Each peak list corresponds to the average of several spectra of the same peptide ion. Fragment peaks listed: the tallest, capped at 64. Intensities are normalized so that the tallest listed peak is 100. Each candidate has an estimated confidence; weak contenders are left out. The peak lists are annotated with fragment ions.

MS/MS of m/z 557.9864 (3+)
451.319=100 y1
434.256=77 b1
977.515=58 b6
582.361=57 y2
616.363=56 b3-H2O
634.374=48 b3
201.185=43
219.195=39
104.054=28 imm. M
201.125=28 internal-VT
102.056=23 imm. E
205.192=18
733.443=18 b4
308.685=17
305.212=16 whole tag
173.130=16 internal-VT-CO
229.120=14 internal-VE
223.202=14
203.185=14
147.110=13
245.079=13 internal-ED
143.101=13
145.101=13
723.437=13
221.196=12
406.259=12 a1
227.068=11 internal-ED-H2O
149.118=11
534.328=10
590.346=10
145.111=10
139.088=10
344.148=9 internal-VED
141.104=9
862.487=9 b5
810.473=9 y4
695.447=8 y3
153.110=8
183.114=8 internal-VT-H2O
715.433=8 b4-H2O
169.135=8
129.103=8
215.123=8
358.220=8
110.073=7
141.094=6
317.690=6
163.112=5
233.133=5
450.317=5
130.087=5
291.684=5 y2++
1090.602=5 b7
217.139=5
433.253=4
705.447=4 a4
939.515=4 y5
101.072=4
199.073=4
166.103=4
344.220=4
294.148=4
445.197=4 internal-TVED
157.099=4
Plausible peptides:
  [+304.2054]-EVTVEDLMK[+304.2054] (secure, 99%)
PTMs: an iTRAQ 8-plex tag on the N-terminus and an iTRAQ 8-plex tag on K9
Share of listed intensity explained: 63%
Bond coverage: 7 of 8
Source protein: Pyruvate formate-lyase 1-activating enzyme (pflA, P0A9N4)
Location: 50-58

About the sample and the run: Sampled organism(s): Escherichia coli. Acquired with HCD fragmentation.